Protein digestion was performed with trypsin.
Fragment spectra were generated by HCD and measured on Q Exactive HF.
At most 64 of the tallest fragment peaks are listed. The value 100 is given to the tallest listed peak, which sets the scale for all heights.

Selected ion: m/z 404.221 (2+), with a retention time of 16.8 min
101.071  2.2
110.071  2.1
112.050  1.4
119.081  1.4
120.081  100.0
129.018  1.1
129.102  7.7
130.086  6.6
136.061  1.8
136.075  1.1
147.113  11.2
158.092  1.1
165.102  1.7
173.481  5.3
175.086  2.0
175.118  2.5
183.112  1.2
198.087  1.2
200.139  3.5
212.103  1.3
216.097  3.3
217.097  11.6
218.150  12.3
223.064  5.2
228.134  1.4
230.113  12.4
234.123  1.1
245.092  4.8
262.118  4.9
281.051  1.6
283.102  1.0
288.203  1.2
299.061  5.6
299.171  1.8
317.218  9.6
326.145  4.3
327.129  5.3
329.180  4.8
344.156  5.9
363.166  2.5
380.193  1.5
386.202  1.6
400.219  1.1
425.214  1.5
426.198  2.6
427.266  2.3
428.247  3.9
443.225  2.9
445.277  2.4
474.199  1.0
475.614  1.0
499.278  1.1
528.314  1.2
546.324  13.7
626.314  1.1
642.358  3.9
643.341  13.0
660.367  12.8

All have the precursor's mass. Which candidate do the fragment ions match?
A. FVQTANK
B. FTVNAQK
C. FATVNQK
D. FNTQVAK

Answer D: FNTQVAK. Ion matches (b and y): 2 for A, 2 for B, 2 for C and 8 for D.

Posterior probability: 0.99
Fragment ions:
120.081  Imm-F
546.324  y5
643.341  y6-NH3
660.367  y6
230.113  internal-TQ
218.150  y2
147.113  y1
317.218  y3
129.102  y1-H2O
130.086  y1-NH3
344.156  internal-NTQ
262.118  b2
245.092  b2-NH3
329.180  internal-TQV
326.145  internal-NTQ-H2O
642.358  y6-H2O
428.247  y4-NH3
200.139  y2-H2O
216.097  internal-NT
443.225  internal-NTQV
363.166  b3
445.277  y4
427.266  y4-H2O
101.071  Imm-Q
299.171  internal-QVA
228.134  internal-QV
212.103  internal-TQ-H2O
528.314  y5-H2O
198.087  internal-NT-H2O
234.123  a2
400.219  internal-TQVA
474.199  b4-NH3